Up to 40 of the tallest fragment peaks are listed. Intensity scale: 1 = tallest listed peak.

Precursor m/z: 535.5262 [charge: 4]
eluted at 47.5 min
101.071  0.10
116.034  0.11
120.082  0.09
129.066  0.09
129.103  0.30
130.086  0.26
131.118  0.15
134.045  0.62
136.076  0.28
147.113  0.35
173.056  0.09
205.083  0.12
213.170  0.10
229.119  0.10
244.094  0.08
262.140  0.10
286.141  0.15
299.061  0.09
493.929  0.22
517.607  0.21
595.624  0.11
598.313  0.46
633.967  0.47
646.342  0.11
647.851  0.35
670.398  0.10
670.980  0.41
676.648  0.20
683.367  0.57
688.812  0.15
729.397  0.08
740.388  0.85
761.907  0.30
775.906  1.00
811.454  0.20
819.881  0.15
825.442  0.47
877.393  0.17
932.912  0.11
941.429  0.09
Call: KPRPTRAEGSDVANAVLDGAD
Est. probability: 90%
Close rivals: none close
Calculated mass: 2138.0716 Da
Error: +1.9 ppm
Matched intensity: 56%
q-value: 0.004
Taxon: Mus musculus
Precursor neutral mass: 2138.076 Da
Residues whose order the peaks leave open: K1-D11, L17-G19
Marked peaks: 101.07 (int GA-CO), 116.03 (y1-H2O+), 129.07 (int GA), 134.05 (y1+), 173.06 (int DG), 205.08 (y2+), 229.12 (int LD), 244.09 (y3-H2O+), 286.14 (int DVA), 493.93 (b14+++), 517.61 (b15+++), 598.31 (b11++), 647.85 (b12++), 683.37 (b13++), 740.39 (b14++), 775.91 (b15++), 825.44 (b16++)

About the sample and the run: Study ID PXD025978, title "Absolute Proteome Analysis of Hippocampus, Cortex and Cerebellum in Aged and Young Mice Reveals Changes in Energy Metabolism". The analysed material came from Mus musculus. Recorded for this sample: strain: C57BL/10J; extract: SDS lysate, MED FASP LysC and trypsin digest. Digest: trypsin. Instrument: Q Exactive HF; fragmentation: HCD.